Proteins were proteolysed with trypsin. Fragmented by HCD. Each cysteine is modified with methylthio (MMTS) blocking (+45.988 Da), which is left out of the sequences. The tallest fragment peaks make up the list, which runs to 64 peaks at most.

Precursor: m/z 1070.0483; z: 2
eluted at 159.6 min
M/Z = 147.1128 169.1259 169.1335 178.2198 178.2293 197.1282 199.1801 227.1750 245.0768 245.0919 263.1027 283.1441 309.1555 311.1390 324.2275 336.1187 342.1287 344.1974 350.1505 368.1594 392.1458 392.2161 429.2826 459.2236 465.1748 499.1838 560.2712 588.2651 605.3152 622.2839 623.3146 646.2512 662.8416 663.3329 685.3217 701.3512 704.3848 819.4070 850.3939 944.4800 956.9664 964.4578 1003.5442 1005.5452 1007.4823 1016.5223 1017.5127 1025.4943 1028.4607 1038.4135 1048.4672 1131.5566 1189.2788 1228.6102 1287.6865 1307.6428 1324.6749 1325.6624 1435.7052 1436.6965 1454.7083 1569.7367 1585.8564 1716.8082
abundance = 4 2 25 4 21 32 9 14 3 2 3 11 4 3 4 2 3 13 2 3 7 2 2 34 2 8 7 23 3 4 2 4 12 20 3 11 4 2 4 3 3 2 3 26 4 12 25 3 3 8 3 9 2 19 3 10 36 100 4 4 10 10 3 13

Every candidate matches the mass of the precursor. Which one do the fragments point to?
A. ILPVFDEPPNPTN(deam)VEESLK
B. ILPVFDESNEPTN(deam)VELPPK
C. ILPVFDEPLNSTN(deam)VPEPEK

A, i.e. ILPVFDEPPNPTN(deam)VEESLK.

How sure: 95%
Peak labels: 147.1128 y1 +K | 605.3152 y5 | 704.3848 y6 +V | 819.4070 y7 +N(deam) | 1017.5127 y9 +PT | 1131.5566 y10 +N | 1228.6102 y11 +P | 1325.6624 y12 +P | 663.3329 y12++ | 1454.7083 y13 +E | 1569.7367 y14 +D | 1716.8082 y15 +F | 956.9664 y17++ +PV | 227.1750 b2 +IL | 324.2275 b3 +P | 1435.7052 b13 | 1307.6428 y12-H2O | 1436.6965 y13-H2O | 850.3939 y15-NH3++ | 199.1801 a2 | 169.1335 PV-CO internal | 197.1282 PV internal | 245.0768 DE internal | 263.1027 FD internal | 309.1555 PPN internal | 342.1287 DEP internal | 344.1974 PVF internal | 392.1458 FDE internal | 459.2236 PVFD internal | 588.2651 PVFDE internal | 622.2839 PPNPTN(deam) internal | 685.3217 PVFDEP internal